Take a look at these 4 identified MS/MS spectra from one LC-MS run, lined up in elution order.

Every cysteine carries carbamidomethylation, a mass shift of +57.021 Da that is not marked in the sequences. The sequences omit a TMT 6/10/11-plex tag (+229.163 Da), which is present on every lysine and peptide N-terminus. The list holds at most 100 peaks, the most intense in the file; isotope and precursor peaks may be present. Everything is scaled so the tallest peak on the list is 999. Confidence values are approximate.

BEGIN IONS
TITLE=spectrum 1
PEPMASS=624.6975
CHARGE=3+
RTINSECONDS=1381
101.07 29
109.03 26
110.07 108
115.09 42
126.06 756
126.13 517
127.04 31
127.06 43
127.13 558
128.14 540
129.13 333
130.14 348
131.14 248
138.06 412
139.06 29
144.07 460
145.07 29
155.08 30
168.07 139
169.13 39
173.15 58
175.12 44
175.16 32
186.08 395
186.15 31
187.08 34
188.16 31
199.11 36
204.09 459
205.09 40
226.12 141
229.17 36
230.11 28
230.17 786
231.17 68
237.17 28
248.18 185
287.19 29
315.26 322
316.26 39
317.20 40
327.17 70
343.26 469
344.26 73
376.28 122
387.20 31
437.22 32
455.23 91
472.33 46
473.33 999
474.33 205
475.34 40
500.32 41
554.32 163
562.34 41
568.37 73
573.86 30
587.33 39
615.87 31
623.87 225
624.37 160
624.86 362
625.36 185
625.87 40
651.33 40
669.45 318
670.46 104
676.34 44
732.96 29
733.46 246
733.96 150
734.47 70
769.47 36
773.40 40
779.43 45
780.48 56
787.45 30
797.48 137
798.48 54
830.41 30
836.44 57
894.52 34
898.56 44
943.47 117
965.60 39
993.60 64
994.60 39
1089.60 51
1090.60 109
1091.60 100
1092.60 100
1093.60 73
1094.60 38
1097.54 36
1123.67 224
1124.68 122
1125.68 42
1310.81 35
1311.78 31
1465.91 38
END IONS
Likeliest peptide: IPQT[Glycan:O-HexNAc2]QPVPK (90%)
Annotated peaks: [(376.28, "y1"), (473.33, "y2"), (237.17, "y2^2"), (669.45, "y4"), (898.56, "y6"), (1123.67, "y8"), (562.34, "y8^2"), (343.26, "b1"), (568.37, "b3"), (797.48, "b5"), (894.52, "b6"), (993.60, "b7"), (780.48, "y5-NH3"), (315.26, "a1"), (769.47, "a5"), (965.60, "a7"), (138.06, "HexNAc fragment oxonium"), (144.07, "HexNAc fragment oxonium"), (168.07, "HexNAc-2H2O oxonium"), (186.08, "HexNAc-H2O oxonium"), (204.09, "HexNAc oxonium"), (733.46, "Y0^2"), (1465.91, "Y0"), (226.12, "int. PQ"), (230.11, "int. QT"), (327.17, "int. PQT"), (455.23, "int. PQTQ"), (101.07, "immonium Q"), (230.17, "tag ion"), (126.13, "reporter"), (127.13, "reporter"), (128.14, "reporter"), (129.13, "reporter"), (130.14, "reporter"), (131.14, "reporter"), (139.06, "HexNAc fragment oxonium+i"), (145.07, "HexNAc fragment oxonium+i"), (187.08, "HexNAc-H2O oxonium+i"), (205.09, "HexNAc oxonium+i"), (231.17, "tag ion+i"), (316.26, "a1+i"), (344.26, "b1+i"), (474.33, "y2+i"), (475.34, "y2+2i"), (670.46, "y4+i"), (733.96, "Y0^2+i"), (734.47, "Y0^2+2i"), (798.48, "b5+i"), (994.60, "b7+i"), (1124.68, "y8+i"), (1125.68, "y8+2i")]

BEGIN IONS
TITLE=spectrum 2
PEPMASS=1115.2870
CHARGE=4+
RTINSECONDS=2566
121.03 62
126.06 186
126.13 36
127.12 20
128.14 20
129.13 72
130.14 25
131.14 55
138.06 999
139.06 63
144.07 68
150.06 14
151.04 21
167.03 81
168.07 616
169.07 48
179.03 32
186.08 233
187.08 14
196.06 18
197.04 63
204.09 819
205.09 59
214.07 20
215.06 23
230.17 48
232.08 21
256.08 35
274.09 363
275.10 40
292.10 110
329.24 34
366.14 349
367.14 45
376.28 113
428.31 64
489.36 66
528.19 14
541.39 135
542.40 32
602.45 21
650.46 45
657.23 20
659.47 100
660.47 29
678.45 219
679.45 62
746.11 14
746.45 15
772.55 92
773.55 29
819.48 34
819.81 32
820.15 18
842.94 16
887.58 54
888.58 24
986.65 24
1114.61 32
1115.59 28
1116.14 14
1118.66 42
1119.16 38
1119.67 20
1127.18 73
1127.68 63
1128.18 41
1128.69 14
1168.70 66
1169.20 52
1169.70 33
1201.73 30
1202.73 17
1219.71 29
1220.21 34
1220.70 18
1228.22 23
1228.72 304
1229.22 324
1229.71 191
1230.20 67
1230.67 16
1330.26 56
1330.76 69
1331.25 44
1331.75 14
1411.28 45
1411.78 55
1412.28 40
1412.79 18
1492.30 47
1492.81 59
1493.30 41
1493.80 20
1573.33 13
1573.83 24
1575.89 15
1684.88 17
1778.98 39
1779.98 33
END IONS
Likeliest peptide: VVLHPN[Glycan:HexNAc4Hex5NeuAc2]YSQVDIGLIK (90%)
Annotated peaks: [(376.28, "y1"), (489.36, "y2"), (602.45, "y3"), (659.47, "y4"), (772.55, "y5"), (887.58, "y6"), (986.65, "y7"), (1201.73, "y9"), (1575.89, "y12"), (329.24, "b1"), (428.31, "b2"), (541.39, "b3"), (678.45, "b4"), (650.46, "a4"), (138.06, "HexNAc fragment oxonium"), (144.07, "HexNAc fragment oxonium"), (168.07, "HexNAc-2H2O oxonium"), (186.08, "HexNAc-H2O oxonium"), (204.09, "HexNAc oxonium"), (274.09, "NeuAc-H2O oxonium"), (292.10, "NeuAc oxonium"), (366.14, "HexHexNAc oxonium"), (528.19, "Hex2HexNAc oxonium"), (657.23, "HexHexNAcNeuAc oxonium"), (819.48, "Y1^3"), (1127.18, "Y0^2"), (1228.72, "Y1^2"), (1330.26, "Y2^2"), (1411.28, "Y3^2"), (1492.30, "Y4^2"), (1573.33, "Y5^2"), (230.17, "tag ion"), (126.13, "reporter"), (127.12, "reporter"), (128.14, "reporter"), (129.13, "reporter"), (130.14, "reporter"), (131.14, "reporter"), (139.06, "HexNAc fragment oxonium+i"), (169.07, "HexNAc-2H2O oxonium+i"), (187.08, "HexNAc-H2O oxonium+i"), (205.09, "HexNAc oxonium+i"), (275.10, "NeuAc-H2O oxonium+i"), (367.14, "HexHexNAc oxonium+i"), (542.40, "b3+i"), (660.47, "y4+i"), (679.45, "b4+i"), (773.55, "y5+i"), (819.81, "Y1^3+i"), (820.15, "Y1^3+2i"), (888.58, "y6+i"), (1127.68, "Y0^2+i"), (1128.18, "Y0^2+2i"), (1128.69, "Y0^2+3i"), (1202.73, "y9+i"), (1229.22, "Y1^2+i"), (1229.71, "Y1^2+2i"), (1330.76, "Y2^2+i"), (1331.25, "Y2^2+2i"), (1331.75, "Y2^2+3i"), (1411.78, "Y3^2+i"), (1412.28, "Y3^2+2i"), (1412.79, "Y3^2+3i"), (1492.81, "Y4^2+i"), (1493.30, "Y4^2+2i"), (1493.80, "Y4^2+3i"), (1573.83, "Y5^2+i")]

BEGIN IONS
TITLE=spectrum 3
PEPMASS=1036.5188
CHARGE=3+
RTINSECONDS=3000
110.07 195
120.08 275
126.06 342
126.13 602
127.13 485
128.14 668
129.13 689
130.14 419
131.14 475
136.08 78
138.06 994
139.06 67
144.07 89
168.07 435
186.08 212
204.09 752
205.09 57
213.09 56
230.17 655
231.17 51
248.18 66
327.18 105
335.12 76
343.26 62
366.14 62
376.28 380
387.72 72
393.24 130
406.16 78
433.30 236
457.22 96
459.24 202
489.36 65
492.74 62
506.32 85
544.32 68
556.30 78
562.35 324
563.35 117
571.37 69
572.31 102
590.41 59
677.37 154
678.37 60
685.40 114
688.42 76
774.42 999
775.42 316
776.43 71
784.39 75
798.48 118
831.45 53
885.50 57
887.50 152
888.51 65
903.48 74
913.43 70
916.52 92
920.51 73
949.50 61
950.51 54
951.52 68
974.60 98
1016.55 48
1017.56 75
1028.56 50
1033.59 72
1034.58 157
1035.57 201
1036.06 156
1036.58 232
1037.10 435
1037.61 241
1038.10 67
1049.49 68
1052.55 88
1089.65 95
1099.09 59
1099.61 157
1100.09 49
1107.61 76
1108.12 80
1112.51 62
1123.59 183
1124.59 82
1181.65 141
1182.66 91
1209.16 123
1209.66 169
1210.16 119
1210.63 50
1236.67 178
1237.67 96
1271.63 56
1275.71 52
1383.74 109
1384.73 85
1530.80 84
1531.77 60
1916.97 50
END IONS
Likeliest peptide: YLGN[Glycan:HexNAc2Hex3]ATAIFFLPDEGK via the M+1 peak (90%)
Annotated peaks: [(376.28, "y1"), (433.30, "y2"), (562.35, "y3"), (774.42, "y5"), (387.72, "y5^2"), (887.50, "y6"), (1034.58, "y7"), (1181.65, "y8"), (393.24, "b1"), (506.32, "b2"), (677.37, "b4"), (920.51, "b7"), (1033.59, "b8"), (544.32, "y3-H2O"), (1017.56, "y7-NH3"), (831.45, "b6-H2O"), (903.48, "b7-NH3"), (1016.55, "b8-NH3"), (138.06, "HexNAc fragment oxonium"), (144.07, "HexNAc fragment oxonium"), (168.07, "HexNAc-2H2O oxonium"), (186.08, "HexNAc-H2O oxonium"), (204.09, "HexNAc oxonium"), (366.14, "HexHexNAc oxonium"), (1107.61, "Y0^2"), (1209.16, "Y1^2"), (213.09, "int. PD"), (120.08, "immonium F"), (136.08, "immonium Y"), (230.17, "tag ion"), (126.13, "reporter"), (127.13, "reporter"), (128.14, "reporter"), (129.13, "reporter"), (130.14, "reporter"), (131.14, "reporter"), (139.06, "HexNAc fragment oxonium+i"), (205.09, "HexNAc oxonium+i"), (231.17, "tag ion+i"), (563.35, "y3+i"), (775.42, "y5+i"), (776.43, "y5+2i"), (888.51, "y6+i"), (1035.57, "y7+i"), (1036.58, "y7+2i"), (1108.12, "Y0^2+i"), (1182.66, "y8+i"), (1209.66, "Y1^2+i"), (1210.16, "Y1^2+2i")]

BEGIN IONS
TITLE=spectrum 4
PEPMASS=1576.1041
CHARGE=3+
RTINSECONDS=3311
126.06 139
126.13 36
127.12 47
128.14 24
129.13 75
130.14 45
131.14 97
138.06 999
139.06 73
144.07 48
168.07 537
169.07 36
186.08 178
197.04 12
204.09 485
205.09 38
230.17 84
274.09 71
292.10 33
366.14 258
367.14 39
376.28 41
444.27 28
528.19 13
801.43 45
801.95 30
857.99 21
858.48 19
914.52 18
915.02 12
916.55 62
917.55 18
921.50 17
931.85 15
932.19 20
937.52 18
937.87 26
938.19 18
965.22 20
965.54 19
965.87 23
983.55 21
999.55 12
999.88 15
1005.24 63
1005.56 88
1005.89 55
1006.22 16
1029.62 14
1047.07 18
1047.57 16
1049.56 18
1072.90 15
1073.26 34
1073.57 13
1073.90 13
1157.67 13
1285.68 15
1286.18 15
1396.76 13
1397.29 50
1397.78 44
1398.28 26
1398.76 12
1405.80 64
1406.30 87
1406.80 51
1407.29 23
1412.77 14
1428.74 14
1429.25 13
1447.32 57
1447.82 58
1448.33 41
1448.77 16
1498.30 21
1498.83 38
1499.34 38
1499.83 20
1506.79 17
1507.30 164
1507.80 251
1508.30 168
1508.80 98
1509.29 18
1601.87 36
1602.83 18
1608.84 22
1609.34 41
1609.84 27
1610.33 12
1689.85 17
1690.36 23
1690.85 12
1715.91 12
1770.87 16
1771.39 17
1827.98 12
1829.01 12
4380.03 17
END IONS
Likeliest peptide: VDKDLQSLEDILHQVEN[Glycan:HexNAc4Hex5NeuAc1]K via the M+2 peak (90%)
Annotated peaks: [(376.28, "y1"), (983.55, "y6"), (444.27, "b2"), (916.55, "b4"), (1029.62, "b5"), (1601.87, "b10"), (801.43, "b10^2"), (857.99, "b11^2"), (914.52, "b12^2"), (1047.07, "b14^2"), (965.54, "y6-H2O"), (138.06, "HexNAc fragment oxonium"), (144.07, "HexNAc fragment oxonium"), (168.07, "HexNAc-2H2O oxonium"), (186.08, "HexNAc-H2O oxonium"), (204.09, "HexNAc oxonium"), (274.09, "NeuAc-H2O oxonium"), (292.10, "NeuAc oxonium"), (366.14, "HexHexNAc oxonium"), (528.19, "Hex2HexNAc oxonium"), (937.52, "Y0^3"), (1005.24, "Y1^3"), (1072.90, "Y2^3"), (1405.80, "Y0^2"), (230.17, "tag ion"), (126.13, "reporter"), (127.12, "reporter"), (128.14, "reporter"), (129.13, "reporter"), (130.14, "reporter"), (131.14, "reporter"), (139.06, "HexNAc fragment oxonium+i"), (169.07, "HexNAc-2H2O oxonium+i"), (205.09, "HexNAc oxonium+i"), (367.14, "HexHexNAc oxonium+i"), (858.48, "b11^2+i"), (915.02, "b12^2+i"), (1047.57, "b14^2+i"), (1406.30, "Y0^2+i"), (1406.80, "Y0^2+2i"), (1407.29, "Y0^2+3i")]

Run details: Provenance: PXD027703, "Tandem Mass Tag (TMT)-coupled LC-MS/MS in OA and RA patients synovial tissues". Taxonomy: Homo sapiens. Recorded for this sample: run type: fraction series; material: synovial tissue; mixed groups: rheumatoid arthritis pools and osteoarthritis pools; extract: high pH reversed-phase peptide fraction. Proteins were digested with trypsin. Spectra were acquired by HCD fragmentation; the instrument was Q Exactive.